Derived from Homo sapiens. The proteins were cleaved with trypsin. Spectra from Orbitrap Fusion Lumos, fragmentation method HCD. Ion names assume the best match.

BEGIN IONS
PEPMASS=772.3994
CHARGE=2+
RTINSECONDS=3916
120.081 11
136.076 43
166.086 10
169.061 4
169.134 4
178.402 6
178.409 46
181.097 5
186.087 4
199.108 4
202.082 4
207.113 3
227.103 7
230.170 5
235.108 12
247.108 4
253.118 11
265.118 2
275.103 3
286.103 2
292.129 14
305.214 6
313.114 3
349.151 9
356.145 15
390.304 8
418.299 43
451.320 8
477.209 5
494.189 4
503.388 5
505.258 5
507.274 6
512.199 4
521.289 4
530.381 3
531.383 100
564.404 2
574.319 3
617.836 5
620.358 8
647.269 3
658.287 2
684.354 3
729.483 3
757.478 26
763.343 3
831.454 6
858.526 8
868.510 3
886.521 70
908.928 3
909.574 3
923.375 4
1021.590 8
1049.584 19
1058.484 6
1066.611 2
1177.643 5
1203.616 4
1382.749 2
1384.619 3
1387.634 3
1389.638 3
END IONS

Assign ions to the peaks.
- 120.081: immonium F
- 136.076: immonium Y
- 166.086: y1
- 186.087: internal QG
- 199.108: internal PE-CO
- 202.082: internal GGS
- 227.103: internal PE
- 235.108: y2-H2O
- 253.118: y2
- 292.129: y3-H2O
- 305.214: whole tag
- 349.151: y4-H2O
- 356.145: internal PEE
- 390.304: a1
- 418.299: b1
- 477.209: y5-H2O
- 503.388: a2
- 531.383: b2
- 647.269: internal PEEYQ
- 658.287: y6
- 729.483: a4
- 757.478: b4
- 858.526: a5
- 868.510: b5-H2O
- 886.521: b5
- 1021.590: a6
- 1049.584: b6
- 1177.643: b7

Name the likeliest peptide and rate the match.
[TMTpro]-LLPEEYQGGSF (prob. 99%)